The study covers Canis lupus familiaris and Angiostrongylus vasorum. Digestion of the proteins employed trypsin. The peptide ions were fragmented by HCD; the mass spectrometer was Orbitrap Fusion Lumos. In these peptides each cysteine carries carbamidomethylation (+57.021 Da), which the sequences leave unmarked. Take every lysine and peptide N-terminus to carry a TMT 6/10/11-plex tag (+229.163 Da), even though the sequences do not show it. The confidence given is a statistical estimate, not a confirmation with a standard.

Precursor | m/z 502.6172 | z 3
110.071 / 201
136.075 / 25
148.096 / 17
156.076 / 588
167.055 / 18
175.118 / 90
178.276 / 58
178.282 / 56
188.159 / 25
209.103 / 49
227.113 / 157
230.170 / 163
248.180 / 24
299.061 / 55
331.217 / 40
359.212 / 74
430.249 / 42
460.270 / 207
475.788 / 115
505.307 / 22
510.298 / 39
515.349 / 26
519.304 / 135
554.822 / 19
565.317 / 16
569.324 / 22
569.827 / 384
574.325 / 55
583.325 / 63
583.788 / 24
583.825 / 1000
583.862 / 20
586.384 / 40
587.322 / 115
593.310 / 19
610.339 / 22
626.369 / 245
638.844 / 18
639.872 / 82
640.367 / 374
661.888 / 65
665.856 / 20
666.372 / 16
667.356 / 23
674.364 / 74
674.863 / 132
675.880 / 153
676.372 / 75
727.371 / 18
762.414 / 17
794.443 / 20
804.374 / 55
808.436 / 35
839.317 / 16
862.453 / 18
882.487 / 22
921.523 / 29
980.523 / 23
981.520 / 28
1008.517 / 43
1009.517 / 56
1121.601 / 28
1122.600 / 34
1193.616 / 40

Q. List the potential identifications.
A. EAYKSEIAH
Probability correct: 99%

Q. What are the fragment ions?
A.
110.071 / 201 [Imm-H]
136.075 / 25 [Imm-Y]
148.096 / 17 [?]
156.076 / 588 [y1]
167.055 / 18 [?]
175.118 / 90 [?]
178.276 / 58 [?]
178.282 / 56 [?]
188.159 / 25 [?]
209.103 / 49 [y2-H2O]
227.113 / 157 [y2]
230.170 / 163 [intact tag]
248.180 / 24 [?]
299.061 / 55 [?]
331.217 / 40 [a1]
359.212 / 74 [b1]
430.249 / 42 [b2]
460.270 / 207 [?]
475.788 / 115 [b4++]
505.307 / 22 [?]
510.298 / 39 [b5-H2O++]
515.349 / 26 [?]
519.304 / 135 [b5++]
554.822 / 19 [?]
565.317 / 16 [a3]
569.324 / 22 [?]
569.827 / 384 [?]
574.325 / 55 [?]
583.325 / 63 [?]
583.788 / 24 [?]
583.825 / 1000 [b6++]
583.862 / 20 [?]
586.384 / 40 [?]
587.322 / 115 [?]
593.310 / 19 [b3]
610.339 / 22 [?]
626.369 / 245 [?]
638.844 / 18 [?]
639.872 / 82 [?]
640.367 / 374 [b7++]
661.888 / 65 [?]
665.856 / 20 [?]
666.372 / 16 [?]
667.356 / 23 [?]
674.364 / 74 [?]
674.863 / 132 [?]
675.880 / 153 [b8++]
676.372 / 75 [?]
727.371 / 18 [?]
762.414 / 17 [?]
794.443 / 20 [?]
804.374 / 55 [?]
808.436 / 35 [?]
839.317 / 16 [?]
862.453 / 18 [?]
882.487 / 22 [?]
921.523 / 29 [?]
980.523 / 23 [?]
981.520 / 28 [?]
1008.517 / 43 [?]
1009.517 / 56 [?]
1121.601 / 28 [?]
1122.600 / 34 [?]
1193.616 / 40 [?]

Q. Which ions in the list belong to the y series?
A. y1 and y2.

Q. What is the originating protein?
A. Albumin (ALB, P49822, Canis lupus), residues 25 to 33; it is shared, with other genes numbering 1.

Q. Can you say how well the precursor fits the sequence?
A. Error in ppm: +0.4 (calculated m/z 502.6170).

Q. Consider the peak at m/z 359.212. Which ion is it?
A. m/z 359.212 is due to b1, that is, the first residue (E), charge 1+.